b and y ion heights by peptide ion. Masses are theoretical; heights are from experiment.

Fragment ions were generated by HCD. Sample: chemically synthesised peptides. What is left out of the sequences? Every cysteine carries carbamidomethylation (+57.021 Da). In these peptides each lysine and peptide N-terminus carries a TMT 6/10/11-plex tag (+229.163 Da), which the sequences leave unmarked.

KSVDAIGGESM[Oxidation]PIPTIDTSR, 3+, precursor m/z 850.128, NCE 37
175.12,0.09 "y1"
262.15,0.03 "y2"
294.22,0.02 "b1++"
337.73,0.04 "b2++"
363.20,0.37 "y3"
387.27,0.04 "b3++"
395.21,0.10 "y7++"
444.78,1.00 "b4++"
478.23,0.06 "y4"
480.30,0.46 "b5++"
536.84,0.27 "b6++"
565.35,0.17 "b7++"
587.43,0.05 "b1"
591.31,0.05 "y5"
593.86,0.20 "b8++"
658.38,0.39 "b9++"
674.46,0.02 "b2"
692.36,0.06 "y6"
701.90,0.41 "b10++"
773.53,0.02 "b3"
775.42,0.10 "b11++"
789.41,0.67 "y7"
880.49,0.01 "b13++"
888.56,0.15 "b4"
902.49,0.04 "y8"
959.59,0.10 "b5"
999.55,0.36 "y9"
1072.68,0.05 "b6"
1129.70,0.03 "b7"
1186.72,0.03 "b8"
1315.76,0.03 "b9"
1402.79,0.02 "b10"

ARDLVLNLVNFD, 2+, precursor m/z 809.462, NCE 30
281.11,0.14 "y2"
301.21,0.02 "b1"
395.16,0.07 "y3"
449.29,0.06 "b6++"
506.31,0.44 "b7++"
562.85,0.79 "b8++"
572.34,0.09 "b3"
612.39,0.61 "b9++"
669.41,1.00 "b10++"
685.42,0.02 "b4"
742.94,0.23 "b11++"
784.49,0.06 "b5"
897.57,0.06 "b6"
1011.61,0.12 "b7"
1046.59,0.01 "y9"
1124.70,0.12 "b8"
1223.77,0.18 "b9"
1337.81,0.08 "b10"

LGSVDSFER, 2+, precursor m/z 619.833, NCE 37
175.12,0.61 "y1"
304.16,0.04 "y2"
343.25,0.21 "b1"
400.28,0.08 "b2"
451.23,0.03 "y3"
487.31,0.19 "b3"
538.26,1.00 "y4"
586.38,0.13 "b4"
653.29,0.06 "y5"
701.40,0.73 "b5"
752.36,0.03 "y6"
788.44,0.35 "b6"
839.39,0.05 "y7"
896.41,0.36 "y8"
935.50,0.14 "b7"
1064.55,0.19 "b8"

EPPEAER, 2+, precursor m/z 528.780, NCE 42
175.12,0.61 "y1"
349.68,0.06 "y6++"
359.21,0.61 "b1"
375.20,0.22 "y3"
456.27,0.19 "b2"
601.29,0.11 "y5"
682.36,0.27 "b4"
698.35,1.00 "y6"
753.40,0.12 "b5"
882.44,0.06 "b6"

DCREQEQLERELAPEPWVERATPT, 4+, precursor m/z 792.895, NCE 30
217.12,0.33 "y2"
345.20,0.33 "b1"
528.78,0.17 "y9++"
629.65,0.17 "b13+++"
705.01,1.00 "b15+++"
799.39,0.17 "b17+++"
942.13,0.50 "y23+++"
1056.55,0.33 "y9"
1057.01,0.17 "b15++"

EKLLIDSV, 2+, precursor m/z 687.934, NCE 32
205.12,0.03 "y2"
359.21,0.03 "b1"
471.82,0.30 "b4++"
528.37,0.28 "b5++"
585.88,1.00 "b6++"
629.39,0.18 "b7++"
716.47,0.01 "b2"
829.55,0.01 "b3"
942.64,0.02 "b4"
1016.66,0.02 "y7"
1170.75,0.01 "b6"

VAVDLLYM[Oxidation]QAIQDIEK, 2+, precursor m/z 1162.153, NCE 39
329.24,0.39 "b1"
376.28,0.42 "y1"
400.28,0.47 "b2"
499.34,0.24 "b3"
505.32,0.24 "y2"
614.37,1.00 "b4"
618.40,0.40 "y3"
727.46,0.49 "b5"
733.43,0.16 "y4"
840.54,0.42 "b6"
861.49,0.17 "y5"
974.57,0.11 "y6"
1003.60,0.16 "b7"
1045.61,0.11 "y7"
1150.64,0.02 "b8"
1173.67,0.05 "y8"
1278.70,0.01 "b9"
1320.70,0.01 "y9"
1349.73,0.02 "b10"
1483.77,0.01 "y10"

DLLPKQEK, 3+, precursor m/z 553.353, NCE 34
345.20,0.29 "b1"
376.28,0.19 "y1"
458.28,0.25 "b2"
495.82,0.04 "y4++"
505.32,0.07 "y2"
513.34,0.13 "b5++"
544.35,1.00 "y5++"
571.37,0.44 "b3"
577.37,0.08 "b6++"
600.89,0.19 "y6++"
633.38,0.07 "y3"
641.89,0.12 "b7++"
657.43,0.29 "y7++"
1087.69,0.04 "y5"

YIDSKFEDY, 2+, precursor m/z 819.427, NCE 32
393.23,0.20 "b1"
506.32,0.09 "b2"
533.32,0.09 "b5++"
606.86,0.07 "b6++"
621.34,0.48 "b3"
671.38,0.24 "b7++"
708.38,0.04 "b4"
728.89,1.00 "b8++"
930.48,0.04 "y5"
1017.51,0.38 "y6"
1132.54,0.12 "y7"
1245.62,0.17 "y8"